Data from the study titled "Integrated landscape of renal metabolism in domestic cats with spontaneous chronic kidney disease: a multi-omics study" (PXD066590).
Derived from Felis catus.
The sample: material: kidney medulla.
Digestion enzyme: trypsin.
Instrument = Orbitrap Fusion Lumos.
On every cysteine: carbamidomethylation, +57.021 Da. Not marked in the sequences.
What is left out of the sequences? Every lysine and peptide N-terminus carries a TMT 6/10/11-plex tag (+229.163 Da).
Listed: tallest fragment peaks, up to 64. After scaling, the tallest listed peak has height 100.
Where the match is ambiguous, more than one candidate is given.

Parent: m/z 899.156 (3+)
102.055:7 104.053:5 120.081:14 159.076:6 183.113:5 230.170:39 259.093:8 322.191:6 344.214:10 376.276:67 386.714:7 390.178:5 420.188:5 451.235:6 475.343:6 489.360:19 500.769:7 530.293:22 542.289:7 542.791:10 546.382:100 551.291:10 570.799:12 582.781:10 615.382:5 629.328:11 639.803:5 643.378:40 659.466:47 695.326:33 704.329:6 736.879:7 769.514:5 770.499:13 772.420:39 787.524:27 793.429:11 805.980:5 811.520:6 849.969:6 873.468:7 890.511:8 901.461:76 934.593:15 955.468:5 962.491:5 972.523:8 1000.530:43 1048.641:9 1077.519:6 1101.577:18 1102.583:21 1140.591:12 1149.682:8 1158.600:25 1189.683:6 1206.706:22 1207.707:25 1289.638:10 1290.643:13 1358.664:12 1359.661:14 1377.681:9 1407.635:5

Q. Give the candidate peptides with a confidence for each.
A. NWIEEVTGMSIGTNFQLGLK [0.99]

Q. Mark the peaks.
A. 376.276: y1; 489.360: y2; 546.382: y3; 659.466: y4; 787.524: y5; 934.593: y6; 1048.641: y7; 1149.682: y8; 1206.706: y9; 344.214: b1; 530.293: b2; 643.378: b3; 772.420: b4; 901.461: b5; 1000.530: b6; 1101.577: b7; 1158.600: b8; 1289.638: b9; 770.499: y5-NH3; 1189.683: y9-NH3; 1140.591: b8-H2O; 1358.664: b10-H2O; 615.382: a3; 873.468: a5; 159.076: internal-TG; 259.093: internal-EE; 390.178: internal-NFQ; 420.188: internal-GTNF; 102.055: imm E; 104.053: imm M; 120.081: imm F; 230.170: intact tag; 1102.583: b7 isotope; 1207.707: y9 isotope; 1290.643: b9 isotope; 1359.661: b10-H2O isotope